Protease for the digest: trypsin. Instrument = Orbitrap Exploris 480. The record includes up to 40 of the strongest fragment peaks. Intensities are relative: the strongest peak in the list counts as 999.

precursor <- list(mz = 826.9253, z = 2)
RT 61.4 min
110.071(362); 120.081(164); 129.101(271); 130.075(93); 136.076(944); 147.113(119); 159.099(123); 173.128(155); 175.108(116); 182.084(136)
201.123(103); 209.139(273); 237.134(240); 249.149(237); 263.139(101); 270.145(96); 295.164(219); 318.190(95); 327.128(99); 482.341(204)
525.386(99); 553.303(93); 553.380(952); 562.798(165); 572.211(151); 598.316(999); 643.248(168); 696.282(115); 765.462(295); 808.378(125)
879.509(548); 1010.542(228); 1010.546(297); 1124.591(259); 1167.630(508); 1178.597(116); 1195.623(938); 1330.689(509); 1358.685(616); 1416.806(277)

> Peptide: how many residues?
The peptide has 14 residues.

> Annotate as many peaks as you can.
b11^2: 598.316
b5: 553.380
imm(Y): 136.076
b11: 1195.623
b12: 1358.685
b8: 879.509
a12: 1330.689
a11: 1167.630
b9: 1010.546
b7: 765.462
b10: 1124.591
y2: 295.164
b4: 482.341
internal-PDNMNA: 643.248
b10^2: 562.798
internal-PDNMN: 572.211
y1: 182.084
b11-NH3: 1178.597
internal-PDN: 327.128
a5: 525.386

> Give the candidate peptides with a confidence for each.
RLVLAPDNMNAYLY
Assignment confidence: 99%

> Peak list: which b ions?
b4, b5, b7, b8, b9, b10, b11 and b12.

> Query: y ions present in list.
y1 and y2.

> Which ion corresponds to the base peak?
It is b11^2 at m/z 598.316: the first 11 residues (RLVLAPDNMNA), charge 2+.

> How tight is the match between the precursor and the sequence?
The mass error is -1.9 ppm, as the calculated m/z is 826.9269.